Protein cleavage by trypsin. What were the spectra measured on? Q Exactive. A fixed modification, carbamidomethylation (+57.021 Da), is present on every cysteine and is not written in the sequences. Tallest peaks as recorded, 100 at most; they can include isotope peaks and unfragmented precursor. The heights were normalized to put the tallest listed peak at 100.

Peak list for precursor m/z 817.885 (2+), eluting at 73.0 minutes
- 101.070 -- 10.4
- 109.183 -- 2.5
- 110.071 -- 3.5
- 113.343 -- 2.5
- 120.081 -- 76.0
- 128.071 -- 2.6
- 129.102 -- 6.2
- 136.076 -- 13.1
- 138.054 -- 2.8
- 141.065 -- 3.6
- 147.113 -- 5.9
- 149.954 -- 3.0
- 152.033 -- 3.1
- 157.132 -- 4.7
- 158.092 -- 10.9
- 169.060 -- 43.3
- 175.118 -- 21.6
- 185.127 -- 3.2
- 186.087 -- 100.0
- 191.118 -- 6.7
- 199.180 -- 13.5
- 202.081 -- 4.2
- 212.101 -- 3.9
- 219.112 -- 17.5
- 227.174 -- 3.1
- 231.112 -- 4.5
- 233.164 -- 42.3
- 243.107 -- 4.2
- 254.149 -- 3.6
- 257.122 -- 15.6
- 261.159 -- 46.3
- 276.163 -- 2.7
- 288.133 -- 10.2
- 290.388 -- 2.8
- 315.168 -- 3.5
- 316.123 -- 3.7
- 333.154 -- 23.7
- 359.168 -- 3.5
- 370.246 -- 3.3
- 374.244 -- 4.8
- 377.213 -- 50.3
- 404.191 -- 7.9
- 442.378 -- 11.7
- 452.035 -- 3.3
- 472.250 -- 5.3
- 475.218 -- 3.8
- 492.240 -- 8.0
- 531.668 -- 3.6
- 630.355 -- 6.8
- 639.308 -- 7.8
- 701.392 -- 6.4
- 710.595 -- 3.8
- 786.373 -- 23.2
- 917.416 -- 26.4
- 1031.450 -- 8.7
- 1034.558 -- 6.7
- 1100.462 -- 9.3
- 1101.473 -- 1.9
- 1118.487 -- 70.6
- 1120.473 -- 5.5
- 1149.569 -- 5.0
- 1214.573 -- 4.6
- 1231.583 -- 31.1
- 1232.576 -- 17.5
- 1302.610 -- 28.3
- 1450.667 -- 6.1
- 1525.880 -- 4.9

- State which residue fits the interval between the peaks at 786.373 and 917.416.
  Gap: 131.043 | Match: methionine (M) | Residue mass: 131.040

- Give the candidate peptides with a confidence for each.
  GQFALSNMFFDTTR, probability 99%

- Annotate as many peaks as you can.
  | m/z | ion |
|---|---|
| 175.118 | y1 |
| 276.163 | y2 |
| 377.213 | y3 |
| 492.240 | y4 |
| 639.308 | y5 |
| 786.373 | y6 |
| 917.416 | y7 |
| 1031.450 | y8 |
| 1118.487 | y9 |
| 1231.583 | y10 |
| 1302.610 | y11 |
| 186.087 | b2 |
| 333.154 | b3 |
| 404.191 | b4 |
| 475.218 | y4-NH3 |
| 169.060 | b2-NH3 |
| 158.092 | a2 |
| 157.132 | int(AL-CO) |
| 185.127 | int(AL) |
| 191.118 | int(FA-CO) |
| 202.081 | int(SN) |
| 219.112 | int(FA) |
| 315.168 | int(LSN) |
| 101.070 | immonium Q |
| 120.081 | immonium F |
| 1232.576 | y10 M+1 |

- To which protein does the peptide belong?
  Tryptophanase (tnaA, A0AA87NSF4, Treponema medium), residues 115 to 128.

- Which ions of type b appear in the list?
  b2, b3 and b4.

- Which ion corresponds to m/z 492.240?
  You are looking at y4 at m/z 492.240, which corresponds to the last 4 residues (DTTR), charge 1+.

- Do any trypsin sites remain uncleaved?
  Count: 0.